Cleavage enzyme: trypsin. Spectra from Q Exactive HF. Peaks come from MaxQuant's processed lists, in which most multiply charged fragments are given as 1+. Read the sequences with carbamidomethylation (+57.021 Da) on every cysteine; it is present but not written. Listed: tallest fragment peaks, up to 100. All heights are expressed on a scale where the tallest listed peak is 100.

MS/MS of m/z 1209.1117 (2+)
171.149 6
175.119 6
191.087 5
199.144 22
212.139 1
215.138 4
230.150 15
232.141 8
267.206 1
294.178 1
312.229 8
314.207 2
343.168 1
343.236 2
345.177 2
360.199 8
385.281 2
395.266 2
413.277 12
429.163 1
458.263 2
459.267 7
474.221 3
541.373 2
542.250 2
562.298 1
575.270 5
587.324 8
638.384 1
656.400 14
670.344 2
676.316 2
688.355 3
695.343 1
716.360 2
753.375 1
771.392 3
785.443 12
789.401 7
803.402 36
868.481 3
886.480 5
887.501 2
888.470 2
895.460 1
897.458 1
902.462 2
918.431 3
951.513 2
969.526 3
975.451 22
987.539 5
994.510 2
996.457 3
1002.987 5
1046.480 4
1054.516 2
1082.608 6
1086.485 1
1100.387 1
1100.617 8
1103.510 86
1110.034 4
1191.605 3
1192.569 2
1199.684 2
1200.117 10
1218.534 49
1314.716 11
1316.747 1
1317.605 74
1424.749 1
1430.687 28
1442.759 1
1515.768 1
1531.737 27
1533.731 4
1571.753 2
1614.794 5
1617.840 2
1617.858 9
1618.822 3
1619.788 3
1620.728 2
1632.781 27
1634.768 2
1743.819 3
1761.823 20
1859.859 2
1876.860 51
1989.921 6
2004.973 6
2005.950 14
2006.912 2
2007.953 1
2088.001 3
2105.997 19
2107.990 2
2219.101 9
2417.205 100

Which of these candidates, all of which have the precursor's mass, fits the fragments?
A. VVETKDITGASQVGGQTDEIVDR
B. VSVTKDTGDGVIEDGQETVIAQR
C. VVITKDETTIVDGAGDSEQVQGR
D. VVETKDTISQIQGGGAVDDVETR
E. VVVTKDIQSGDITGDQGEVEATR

Option: C; peptide: VVITKDETTIVDGAGDSEQVQGR.

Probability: 0.99
Peak identities:
* 171.149 = a2
* 175.119 = y1
* 199.144 = b2
* 212.139 = internal TK-18
* 215.138 = internal IT
* 230.150 = internal TK
* 232.141 = y2
* 312.229 = b3
* 314.207 = internal VIT
* 343.168 = y3-17
* 343.236 = internal ITK
* 345.177 = internal TKD
* 360.199 = y3
* 385.281 = a4
* 395.266 = b4-18
* 413.277 = b4
* 458.263 = internal ITKD
* 459.267 = y4
* 474.221 = internal TKDE
* 541.373 = b5
* 587.324 = y5
* 638.384 = b6-18
* 656.400 = b6
* 716.360 = y6
* 785.443 = b7
* 803.402 = y7
* 868.481 = b8-18
* 886.480 = b8
* 918.431 = y8
* 969.526 = b9-18
* 975.451 = y9
* 987.539 = b9
* 1002.987 = y19^2
* 1046.480 = y10
* 1082.608 = b10-18
* 1086.485 = y11-17
* 1100.617 = b10
* 1103.510 = y11
* 1110.034 = y21^2
* 1199.684 = b11
* 1200.117 = precursor-18^2
* 1218.534 = y12
* 1314.716 = b12
* 1317.605 = y13
* 1424.749 = b14-18
* 1430.687 = y14
* 1442.759 = b14
* 1531.737 = y15
* 1632.781 = y16
* 1743.819 = y17-18
* 1761.823 = y17
* 1876.860 = y18
* 2004.973 = y19
* 2088.001 = y20-18
* 2105.997 = y20
* 2219.101 = y21
* 2417.205 = precursor